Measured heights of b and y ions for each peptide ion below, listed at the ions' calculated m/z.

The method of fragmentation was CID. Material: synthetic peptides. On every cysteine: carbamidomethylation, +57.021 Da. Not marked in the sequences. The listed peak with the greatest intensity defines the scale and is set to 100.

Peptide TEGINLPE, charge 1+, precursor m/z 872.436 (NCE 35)
358.197 / 1 y3
401.203 / 2 b4
472.240 / 3 y4
515.246 / 8 b5
628.330 / 100 b6
642.346 / 2 y6
725.383 / 4 b7

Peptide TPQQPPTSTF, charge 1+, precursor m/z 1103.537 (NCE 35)
455.214 / 2 y4
552.278 / 4 b5
649.330 / 100 b6
750.378 / 2 b7
777.378 / 4 y7
837.410 / 5 b8
905.436 / 4 y8
938.458 / 6 b9
1002.489 / 2 y9

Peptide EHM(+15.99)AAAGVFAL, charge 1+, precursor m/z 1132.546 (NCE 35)
414.144 / 2 b3
485.181 / 2 b4
556.218 / 11 b5
577.334 / 2 y6
627.255 / 19 b6
648.372 / 5 y7
684.277 / 13 b7
719.409 / 40 y8
783.345 / 97 b8
866.444 / 34 y9
930.414 / 73 b9
1001.451 / 100 b10
1003.503 / 5 y10

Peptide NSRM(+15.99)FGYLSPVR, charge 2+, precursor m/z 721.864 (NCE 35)
274.187 / 19 y2
355.158 / 19 b6(2+)
358.183 / 44 b3
367.713 / 6 y6(2+)
371.240 / 50 y3
436.690 / 6 b7(2+)
458.272 / 75 y4
469.758 / 19 y8(2+)
493.232 / 19 b8(2+)
505.219 / 19 b4
536.748 / 12 b9(2+)
543.276 / 19 y9(2+)
571.356 / 88 y5
585.274 / 100 b10(2+)
621.327 / 31 y10(2+)
634.808 / 25 b11(2+)
652.287 / 38 b5
664.843 / 44 y11(2+)
709.309 / 38 b6
734.420 / 31 y6
791.441 / 75 y7
872.372 / 31 b7
938.509 / 50 y8
985.456 / 56 b8
1072.488 / 81 b9
1085.545 / 56 y9
1169.541 / 100 b10
1241.646 / 12 y10
1268.609 / 69 b11

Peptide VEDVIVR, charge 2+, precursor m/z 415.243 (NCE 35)
175.119 / 7 y1
229.118 / 43 b2
274.187 / 8 y2
344.145 / 15 b3
365.708 / 1 y6(2+)
387.271 / 25 y3
443.214 / 7 b4
486.340 / 11 y4
556.298 / 4 b5
601.367 / 100 y5
655.366 / 3 b6
730.409 / 9 y6